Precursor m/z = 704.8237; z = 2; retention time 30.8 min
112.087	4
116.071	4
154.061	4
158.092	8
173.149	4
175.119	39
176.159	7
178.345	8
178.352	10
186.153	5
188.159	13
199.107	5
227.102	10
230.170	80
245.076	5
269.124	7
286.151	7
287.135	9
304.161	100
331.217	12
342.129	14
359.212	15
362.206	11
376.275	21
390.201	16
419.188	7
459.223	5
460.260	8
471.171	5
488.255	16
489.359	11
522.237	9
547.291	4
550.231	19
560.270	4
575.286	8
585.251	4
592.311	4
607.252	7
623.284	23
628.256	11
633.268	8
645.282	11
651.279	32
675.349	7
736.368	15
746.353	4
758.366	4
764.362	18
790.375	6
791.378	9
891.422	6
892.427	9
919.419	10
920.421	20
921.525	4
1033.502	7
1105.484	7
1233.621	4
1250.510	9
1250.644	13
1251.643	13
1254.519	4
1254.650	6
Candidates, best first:
- (+229.16)-C(+57.02)C(+57.02)TLPEDQ(+0.98)R	0.99
Mods: a TMT 6/10/11-plex tag on the N-terminus, carbamidomethylation on C1, carbamidomethylation on C2 and deamidation on Q8 | Chemical formula: C53[13C]4H94N15[15N]O21S2 | Calculated mass: 1407.6325 Da | Explained intensity: 61% | Protein: Albumin (Alb, P07724) | Position in protein: 461-469 | Taxon: Mus musculus | Observed mass: 1407.633 Da
Matched peaks:
112.087	4 (immonium R-NH3)
116.071	4 (unassigned)
154.061	4 (unassigned)
158.092	8 (y1-NH3)
173.149	4 (unassigned)
175.119	39 (y1)
176.159	7 (unassigned)
178.345	8 (unassigned)
178.352	10 (unassigned)
186.153	5 (unassigned)
188.159	13 (unassigned)
199.107	5 (PE-CO internal)
227.102	10 (PE internal)
230.170	80 (whole tag)
245.076	5 (ED internal)
269.124	7 (unassigned)
286.151	7 (y2-H2O)
287.135	9 (y2-NH3)
304.161	100 (y2)
331.217	12 (unassigned)
342.129	14 (PED internal)
359.212	15 (unassigned)
362.206	11 (a1)
376.275	21 (unassigned)
390.201	16 (b1)
419.188	7 (y3)
459.223	5 (unassigned)
460.260	8 (unassigned)
471.171	5 (PEDQ(+0.98) internal)
488.255	16 (unassigned)
489.359	11 (unassigned)
522.237	9 (a2)
547.291	4 (unassigned)
550.231	19 (b2)
560.270	4 (unassigned)
575.286	8 (unassigned)
585.251	4 (unassigned)
592.311	4 (unassigned)
607.252	7 (unassigned)
623.284	23 (a3)
628.256	11 (y5-NH3)
633.268	8 (b3-H2O)
645.282	11 (y5)
651.279	32 (b3)
675.349	7 (unassigned)
736.368	15 (a4)
746.353	4 (b4-H2O)
758.366	4 (y6)
764.362	18 (b4)
790.375	6 (unassigned)
791.378	9 (unassigned)
891.422	6 (unassigned)
892.427	9 (unassigned)
919.419	10 (unassigned)
920.421	20 (unassigned)
921.525	4 (unassigned)
1033.502	7 (unassigned)
1105.484	7 (b7)
1233.621	4 (unassigned)
1250.510	9 (unassigned)
1250.644	13 (unassigned)
1251.643	13 (unassigned)
1254.519	4 (unassigned)
1254.650	6 (unassigned)

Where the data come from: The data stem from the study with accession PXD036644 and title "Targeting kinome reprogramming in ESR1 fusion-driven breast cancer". Organisms in this study: Homo sapiens and Mus musculus. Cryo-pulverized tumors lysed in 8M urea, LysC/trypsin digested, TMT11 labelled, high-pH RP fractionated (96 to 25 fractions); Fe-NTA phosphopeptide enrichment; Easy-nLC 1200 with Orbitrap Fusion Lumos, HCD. The sample: material: patient-derived xenograft tumor; clinical group: ER-positive breast cancer; fraction: 05. Digestion of the proteins employed trypsin. Ion dissociation was performed by HCD.